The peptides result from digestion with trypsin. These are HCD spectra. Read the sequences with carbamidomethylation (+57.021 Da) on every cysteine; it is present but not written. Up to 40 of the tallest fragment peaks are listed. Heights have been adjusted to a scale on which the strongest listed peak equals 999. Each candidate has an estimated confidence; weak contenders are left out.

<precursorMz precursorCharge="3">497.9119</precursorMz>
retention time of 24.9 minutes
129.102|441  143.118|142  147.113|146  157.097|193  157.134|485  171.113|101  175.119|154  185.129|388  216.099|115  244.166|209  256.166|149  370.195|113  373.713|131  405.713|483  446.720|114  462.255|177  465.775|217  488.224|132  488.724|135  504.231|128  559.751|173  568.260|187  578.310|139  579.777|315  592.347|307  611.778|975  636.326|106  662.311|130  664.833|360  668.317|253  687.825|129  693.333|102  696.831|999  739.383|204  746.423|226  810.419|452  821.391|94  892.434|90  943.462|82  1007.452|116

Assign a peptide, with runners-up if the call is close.
1. VGLSQDAQDQM(+15.99)RK (99%)

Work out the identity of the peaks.
129.102 a2, 143.118 internal GL-CO, 147.113 y1, 157.097 b2, 171.113 internal GL, 216.099 internal SQ, 446.720 y7 2+, 504.231 y8 2+, 559.751 y9-NH3 2+, 568.260 y9 2+, 578.310 y4, 579.777 y10-CH4SO 2+, 611.778 y10 2+, 664.833 y12-CH4SO 2+, 668.317 y11 2+, 687.825 y12-H2O 2+, 693.333 y5, 696.831 y12 2+, 821.391 y6, 892.434 y7, 943.462 y8-CH4SO, 1007.452 y8
Another precursor seems to contribute: ALAM(+15.99)GYKPK (2+, m/z 497.77): 185.129 b2, 244.166 y2, 256.166 b3, 592.347 y5, 739.383 y6, 810.419 y7